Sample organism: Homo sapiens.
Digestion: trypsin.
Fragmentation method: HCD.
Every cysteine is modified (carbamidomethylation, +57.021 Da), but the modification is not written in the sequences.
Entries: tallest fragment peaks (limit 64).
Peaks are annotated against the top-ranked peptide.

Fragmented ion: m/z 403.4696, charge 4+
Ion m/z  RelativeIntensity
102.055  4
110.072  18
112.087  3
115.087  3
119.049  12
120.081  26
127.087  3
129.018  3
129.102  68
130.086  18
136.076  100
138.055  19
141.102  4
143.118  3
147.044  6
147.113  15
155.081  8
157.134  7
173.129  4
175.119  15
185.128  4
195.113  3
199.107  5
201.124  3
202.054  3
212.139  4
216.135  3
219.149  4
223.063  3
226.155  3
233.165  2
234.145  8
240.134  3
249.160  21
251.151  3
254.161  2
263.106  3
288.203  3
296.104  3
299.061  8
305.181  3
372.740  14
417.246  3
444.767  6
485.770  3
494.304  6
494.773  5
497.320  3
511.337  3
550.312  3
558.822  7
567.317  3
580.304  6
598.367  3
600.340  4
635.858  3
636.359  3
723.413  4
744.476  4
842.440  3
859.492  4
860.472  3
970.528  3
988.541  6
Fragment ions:
mz,ion
147.113,y1+
234.145,y2+
305.181,y3+
744.476,y7+
372.740,y7++
859.492,y8+
988.541,y9+
494.773,y9++
558.822,y10++
129.102,y1-H2O+
130.086,y1-NH3+
216.135,y2-H2O+
201.124,y4-NH3++
970.528,y9-H2O+
485.770,y9-H2O++
550.312,y10-NH3++
249.160,a2+
157.134,internal LA-CO
185.128,internal LA
102.055,Imm-E
112.087,Imm-R-NH3
136.076,Imm-Y
Best match: YLAM(+15.99)KEDGRLLASK 99%
Modified residues: oxidation on M4; Chemical formula: C70H119N19O22S; From protein: Fibroblast growth factor 2 (FGF2, P09038); Position in protein: 215-228; Organism: Homo sapiens; Measured neutral mass: 1609.849 Da